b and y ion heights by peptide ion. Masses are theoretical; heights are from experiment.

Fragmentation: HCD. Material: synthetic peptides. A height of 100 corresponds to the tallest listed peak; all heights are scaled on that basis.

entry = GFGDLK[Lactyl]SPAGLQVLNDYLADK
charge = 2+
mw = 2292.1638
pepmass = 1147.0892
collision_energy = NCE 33
|m/z|Intensität|Zuordnung|
|---|---|---|
|147.11|14|y1|
|205.10|23|b2|
|262.12|11|b3|
|262.14|24|y2|
|333.18|39|y3|
|377.15|37|b4|
|446.26|24|y4|
|490.23|27|b5|
|558.29|1|b11++|
|609.32|34|y5|
|690.35|16|b6|
|710.38|1|y13++|
|724.35|22|y6|
|758.90|10|y14++|
|777.38|14|b7|
|802.42|2|y15++|
|838.39|45|y7|
|874.43|2|b8|
|902.48|1|y16++|
|945.47|4|b9|
|951.48|57|y8|
|1002.49|2|b10|
|1016.52|2|b19++|
|1016.53|2|y18++|
|1050.55|35|y9|
|1115.57|4|b11|
|1178.61|23|y10|
|1243.63|3|b12|
|1291.69|9|y11|
|1342.70|6|b13|
|1348.71|32|y12|
|1419.75|12|y13|
|1455.78|1|b14|
|1516.80|100|y14|
|1569.83|1|b15|
|1603.83|53|y15|
|1803.95|8|y16|

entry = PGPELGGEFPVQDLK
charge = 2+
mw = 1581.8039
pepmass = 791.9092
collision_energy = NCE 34
|m/z|Intensität|Zuordnung|
|---|---|---|
|147.11|42|y1|
|155.08|30|b2|
|252.13|7|b3|
|260.20|32|y2|
|375.22|16|y3|
|381.18|42|b4|
|494.26|18|b5|
|503.28|24|y4|
|699.40|71|y6|
|714.87|13|y13++|
|737.35|17|b8|
|846.47|29|y7|
|884.41|30|b9|
|975.51|7|y8|
|981.47|4|b10|
|1032.54|23|y9|
|1080.54|10|b11|
|1089.56|100|y10|
|1202.64|38|y11|
|1208.59|4|b12|
|1323.62|17|b13|
|1331.68|14|y12|
|1428.74|5|y13|
|1485.76|7|y14|

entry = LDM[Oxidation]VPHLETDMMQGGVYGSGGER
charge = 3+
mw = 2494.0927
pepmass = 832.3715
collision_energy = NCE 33
|m/z|Intensität|Zuordnung|
|---|---|---|
|175.12|19|y1|
|229.12|8|b2|
|304.16|2|y2|
|361.18|2|y3|
|363.16|2|y7++|
|376.15|9|b3|
|418.20|8|y4|
|475.22|2|b4|
|476.23|2|b8++|
|505.24|9|y5|
|562.26|51|y6|
|584.27|10|b10++|
|649.79|3|b11++|
|709.33|4|b6|
|725.32|86|y7|
|822.42|4|b7|
|824.39|19|y8|
|881.41|26|y9|
|938.43|100|y10|
|951.46|5|b8|
|1010.95|2|y19++|
|1066.49|28|y11|
|1167.54|19|b10|
|1197.53|9|y12|
|1298.58|25|b11|
|1429.62|10|b12|
|1443.60|1|y14|
|1673.69|1|y16|

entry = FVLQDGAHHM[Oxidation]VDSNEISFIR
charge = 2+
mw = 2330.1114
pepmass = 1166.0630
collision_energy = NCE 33
|m/z|Intensität|Zuordnung|
|---|---|---|
|175.12|44|y1|
|247.14|47|b2|
|288.20|8|y2|
|360.23|8|b3|
|435.27|13|y3|
|522.30|28|y4|
|603.31|11|b5|
|635.39|31|y5|
|731.37|9|b7|
|732.35|11|y12++|
|764.43|5|y6|
|800.88|16|y13++|
|864.91|22|y15++|
|868.43|35|b8|
|878.47|15|y7|
|965.51|100|y8|
|1005.49|23|b9|
|1080.53|45|y9|
|1179.60|38|y10|
|1326.64|12|y11|
|1463.69|18|y12|

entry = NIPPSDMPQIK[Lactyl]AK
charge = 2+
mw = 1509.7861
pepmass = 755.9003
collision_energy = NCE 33
|m/z|Intensität|Zuordnung|
|---|---|---|
|147.11|8|y1|
|218.15|7|y2|
|228.13|6|b2|
|325.19|6|b3|
|378.73|1|y6++|
|418.27|8|y3|
|422.24|1|b4|
|531.35|2|y4|
|593.81|18|y10++|
|642.34|100|y11++|
|647.33|1|b11++|
|756.46|18|y6|
|887.50|9|y7|
|1002.53|5|y8|
|1089.56|9|y9|
|1186.61|18|y10|
|1283.67|16|y11|

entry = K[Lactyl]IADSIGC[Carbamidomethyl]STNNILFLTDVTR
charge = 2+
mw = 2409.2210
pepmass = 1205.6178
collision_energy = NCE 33
|m/z|Intensität|Zuordnung|
|---|---|---|
|175.12|100|y1|
|276.17|35|y2|
|314.21|91|b2|
|375.24|66|y3|
|385.24|54|b3|
|490.26|25|y4|
|500.27|29|b4|
|591.31|67|y5|
|704.39|95|y6|
|851.46|95|y7|
|964.55|71|y8|
|1077.63|31|y9|
|1305.72|22|y11|
|1406.76|22|y12|
|1493.80|30|y13|
|1710.85|16|y15|

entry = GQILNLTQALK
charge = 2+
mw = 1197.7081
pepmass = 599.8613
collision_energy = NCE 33
|m/z|Intensität|Zuordnung|
|---|---|---|
|147.11|13|y1|
|186.09|100|b2|
|260.20|5|y2|
|299.17|28|b3|
|331.23|9|y3|
|412.26|2|b4|
|459.29|9|y4|
|526.30|1|b5|
|560.34|24|y5|
|673.42|14|y6|
|787.47|50|y7|
|900.55|54|y8|
|1013.64|28|y9|